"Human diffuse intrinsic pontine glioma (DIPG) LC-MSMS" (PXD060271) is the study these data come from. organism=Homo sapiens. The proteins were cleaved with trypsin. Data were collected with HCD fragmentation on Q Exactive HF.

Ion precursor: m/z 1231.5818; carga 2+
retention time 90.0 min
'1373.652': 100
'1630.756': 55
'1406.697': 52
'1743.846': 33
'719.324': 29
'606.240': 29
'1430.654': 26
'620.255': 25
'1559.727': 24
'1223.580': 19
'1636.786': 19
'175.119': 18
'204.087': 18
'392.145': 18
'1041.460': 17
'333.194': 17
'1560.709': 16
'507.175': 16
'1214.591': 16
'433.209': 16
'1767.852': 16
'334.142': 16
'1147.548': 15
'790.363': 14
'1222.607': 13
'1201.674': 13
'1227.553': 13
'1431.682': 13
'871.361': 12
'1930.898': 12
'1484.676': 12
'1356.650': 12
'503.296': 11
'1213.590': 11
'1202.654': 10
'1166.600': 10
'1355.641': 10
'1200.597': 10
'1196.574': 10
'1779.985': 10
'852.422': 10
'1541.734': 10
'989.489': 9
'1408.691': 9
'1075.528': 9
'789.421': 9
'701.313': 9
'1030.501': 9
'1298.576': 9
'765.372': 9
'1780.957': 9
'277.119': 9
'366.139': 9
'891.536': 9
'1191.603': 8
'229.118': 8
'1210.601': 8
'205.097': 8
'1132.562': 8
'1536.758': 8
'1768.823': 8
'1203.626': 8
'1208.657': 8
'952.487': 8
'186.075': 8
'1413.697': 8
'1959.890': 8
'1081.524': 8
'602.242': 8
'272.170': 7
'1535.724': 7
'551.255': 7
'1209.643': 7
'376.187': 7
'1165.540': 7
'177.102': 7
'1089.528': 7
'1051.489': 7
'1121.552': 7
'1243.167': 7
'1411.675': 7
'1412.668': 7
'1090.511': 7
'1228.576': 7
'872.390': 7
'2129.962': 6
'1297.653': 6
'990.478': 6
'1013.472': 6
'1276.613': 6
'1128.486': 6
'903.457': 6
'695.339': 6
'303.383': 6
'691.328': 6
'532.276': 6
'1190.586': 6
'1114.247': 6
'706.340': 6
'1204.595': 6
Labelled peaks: 229.12 (b2), 333.19 (y2), 376.19 (b3), 392.15 (internal DFE), 433.21 (internal FDGI), 503.30 (y4), 507.18 (internal DFED), 602.24 (b5-H2O), 620.26 (b5), 691.33 (a6), 701.31 (b6-H2O), 719.32 (b6), 852.42 (y7), 903.46 (b8), 989.49 (y8), 1089.53 (b9), 1090.51 (y9), 1147.55 (y10), 1276.61 (y11), 1355.64 (y12-H2O), 1356.65 (y12-H2O+i), 1373.65 (y12), 1559.73 (y13), 1630.76 (y14), 1743.85 (y15), 1959.89 (b17), 2129.96 (b19)
Putative IDs:
1. IDFEDVIAE(cam)PEGTHSFDGIWK, 90%
Calculated monoisotopic mass: 2461.1438 Da | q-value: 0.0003 | Species: Homo sapiens